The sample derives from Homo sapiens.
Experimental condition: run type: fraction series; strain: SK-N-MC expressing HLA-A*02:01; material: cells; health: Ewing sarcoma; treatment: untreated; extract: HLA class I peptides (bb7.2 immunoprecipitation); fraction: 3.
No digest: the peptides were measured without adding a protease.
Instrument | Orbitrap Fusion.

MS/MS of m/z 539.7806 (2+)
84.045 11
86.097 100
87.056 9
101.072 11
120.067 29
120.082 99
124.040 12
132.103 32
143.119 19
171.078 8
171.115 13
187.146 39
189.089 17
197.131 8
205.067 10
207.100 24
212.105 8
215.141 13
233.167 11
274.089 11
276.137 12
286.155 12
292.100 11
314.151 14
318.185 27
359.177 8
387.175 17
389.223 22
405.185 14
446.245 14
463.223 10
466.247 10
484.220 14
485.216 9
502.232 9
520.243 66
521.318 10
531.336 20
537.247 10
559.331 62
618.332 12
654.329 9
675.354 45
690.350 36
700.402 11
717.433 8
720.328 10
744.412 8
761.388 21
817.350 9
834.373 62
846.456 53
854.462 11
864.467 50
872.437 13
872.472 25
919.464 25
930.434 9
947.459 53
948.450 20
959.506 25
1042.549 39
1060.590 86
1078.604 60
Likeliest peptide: GLFAGLGGAGAST
Assignment confidence: 0.99
Modifications: none | Chemical formula: C47H75N13O16 | Theoretical neutral mass: 1077.5455 Da | Precursor error: +1.1 ppm | Cleavages seen: 9 of 12 | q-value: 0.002 | Protein: Melanoma-associated antigen D2 (MAGED2, Q9UNF1) | Position in protein: 582-594 | Organism: Homo sapiens | Observed mass: 1077.547 Da | Order not shown by the fragments: G1-L2, G8-A9, G10-A11
Explained peaks:
imm L/I	86.097
y1	120.067
imm F	120.082
a2	143.119
b2	171.115
y2-H2O	189.089
y2	207.100
internal-FAG	276.137
b3	318.185
b4	389.223
b5	446.245
y6	463.223
y7-H2O	502.232
y7	520.243
a6	531.336
b6	559.331
y9	690.350
b9	744.412
y10	761.388
b11-H2O	854.462
b11	872.472
b12	959.506
Likely co-fragmented peptide: GM[Oxidation]SIGPNFQL, charge 2, m/z 540.26; its peaks: y1 132.103, b2 205.067, b3 292.100, b4 405.185, y5 618.332, y6 675.354